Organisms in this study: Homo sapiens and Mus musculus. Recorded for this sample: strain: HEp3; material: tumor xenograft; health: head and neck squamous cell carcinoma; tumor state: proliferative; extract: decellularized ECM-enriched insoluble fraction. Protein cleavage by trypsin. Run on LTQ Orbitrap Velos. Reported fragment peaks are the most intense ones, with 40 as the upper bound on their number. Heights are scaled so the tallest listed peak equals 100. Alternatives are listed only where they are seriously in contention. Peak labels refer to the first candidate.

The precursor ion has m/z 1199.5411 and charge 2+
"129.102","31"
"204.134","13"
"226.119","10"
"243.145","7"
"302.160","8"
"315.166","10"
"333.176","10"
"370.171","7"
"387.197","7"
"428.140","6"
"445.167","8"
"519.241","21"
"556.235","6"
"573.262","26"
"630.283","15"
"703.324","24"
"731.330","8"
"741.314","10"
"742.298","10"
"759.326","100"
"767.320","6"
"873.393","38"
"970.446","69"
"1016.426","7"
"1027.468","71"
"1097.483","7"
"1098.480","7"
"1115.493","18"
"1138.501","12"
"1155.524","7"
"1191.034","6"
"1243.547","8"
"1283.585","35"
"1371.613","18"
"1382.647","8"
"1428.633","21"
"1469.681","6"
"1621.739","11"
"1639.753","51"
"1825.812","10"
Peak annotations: 204.134 (y2) | 333.176 (y3) | 519.241 (y5) | 703.324 (y7) | 873.393 (y9) | 970.446 (y10) | 1027.468 (y11) | 1155.524 (y12) | 1283.585 (y14) | 1382.647 (y15) | 1469.681 (y16) | 1639.753 (y18) | 1825.812 (y20) | 445.167 (b5) | 573.262 (b6) | 630.283 (b7) | 759.326 (b8) | 1016.426 (b11) | 1115.493 (b12) | 1243.547 (b14) | 1371.613 (b15) | 1428.633 (b16) | 129.102 (y1-H2O) | 315.166 (y3-H2O) | 1138.501 (y12-NH3) | 428.140 (b5-NH3) | 556.235 (b6-NH3) | 741.314 (b8-H2O) | 742.298 (b8-NH3) | 1097.483 (b12-H2O) | 731.330 (a8) | 1191.034 (parent-NH3²⁺) | 243.145 (int NK) | 387.197 (int SGNK) | 1098.480 (b12-H2O 13C)
Sequence: GESGNKGEP(+15.99)GSVGAQGPP(+15.99)GPSGEEGK, likely, 75%